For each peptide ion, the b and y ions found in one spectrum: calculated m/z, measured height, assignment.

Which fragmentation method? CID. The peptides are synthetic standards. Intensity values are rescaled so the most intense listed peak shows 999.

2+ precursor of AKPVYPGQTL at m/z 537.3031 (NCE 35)
200.139	216	b2
233.150	95	y2
280.166	2	b5++
297.192	2	b3
328.692	1	b6++
357.203	1	b7++
361.208	13	y3
396.261	257	b4
418.230	6	y4
421.232	24	b8++
471.756	352	b9++
501.785	10	y9++
515.282	999	y5
559.324	706	b5
656.377	26	b6
678.346	510	y6
713.398	19	b7
777.414	1	y7
841.457	235	b8
874.467	932	y8
942.504	45	b9
1002.562	1	y9

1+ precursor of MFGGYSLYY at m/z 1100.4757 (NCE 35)
336.138	5	b3
345.145	18	y2
393.159	11	b4
458.229	7	y3
545.261	21	y4
556.222	129	b5
643.254	77	b6
708.324	31	y5
756.339	566	b7
765.345	16	y6
822.367	106	y7
919.402	999	b8
969.435	19	y8

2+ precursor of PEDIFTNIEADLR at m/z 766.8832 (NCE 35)
227.103	47	b2
288.203	136	y2
342.130	437	b3
403.230	86	y3
415.722	1	y7++
455.214	257	b4
474.267	164	y4
602.282	202	b5
603.310	517	y5
703.330	88	b6
716.394	245	y6
718.357	12	y12++
817.373	121	b7
830.437	355	y7
930.457	127	b8
931.484	821	y8
1059.499	71	b9
1078.553	999	y9
1130.536	39	b10
1191.637	132	y10
1245.563	134	b11
1306.664	297	y11
1358.647	27	b12
1435.706	22	y12

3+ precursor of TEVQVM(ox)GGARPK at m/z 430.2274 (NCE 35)
147.113	8	y1
231.098	269	b2
236.156	1	y4++
244.166	19	y2
264.666	6	y5++
293.177	21	y6++
330.166	53	b3
366.695	53	y7++
400.267	28	y3
416.229	140	y8++
458.225	25	b4
471.304	89	y4
480.258	162	y9++
523.258	26	b10++
528.325	24	y5
529.792	999	y10++
557.293	48	b5
571.785	23	b11++
585.347	90	y6
594.314	110	y11++
704.328	5	b6
732.382	14	y7
761.350	3	b7
818.371	1	b8
831.451	11	y8
889.408	1	b9
959.509	1	y9
1045.510	1	b10

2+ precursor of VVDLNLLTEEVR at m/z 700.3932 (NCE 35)
199.144	14	b2
274.187	144	y2
314.171	193	b3
403.230	206	y3
427.255	110	b4
487.269	5	y8++
532.273	425	y4
541.298	189	b5
601.325	59	y10++
633.320	963	y5
650.859	72	y11++
654.382	495	b6
746.404	999	y6
767.466	357	b7
859.488	406	y7
868.514	130	b8
973.531	594	y8
997.556	112	b9
1086.615	145	y9
1126.599	118	b10
1201.642	641	y10
1225.667	206	b11
1300.711	3	y11

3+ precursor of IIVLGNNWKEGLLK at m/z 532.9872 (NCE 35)
187.144	1	y3++
227.175	84	b2
260.197	1	y2
326.244	39	b3
344.224	1	y6++
373.281	1	y3
430.302	2	y4
437.263	2	y7++
439.328	26	b4
494.285	2	y8++
496.349	3	b5
551.306	3	y9++
559.345	1	y5
579.817	168	y10++
584.330	1	b10++
610.392	1	b6
636.359	176	y11++
669.382	2	b12++
685.893	999	y12++
724.435	1	b7
725.924	2	b13++
742.435	36	y13++
873.519	1	y7
910.515	1	b8
1158.627	1	y10
1224.674	1	b11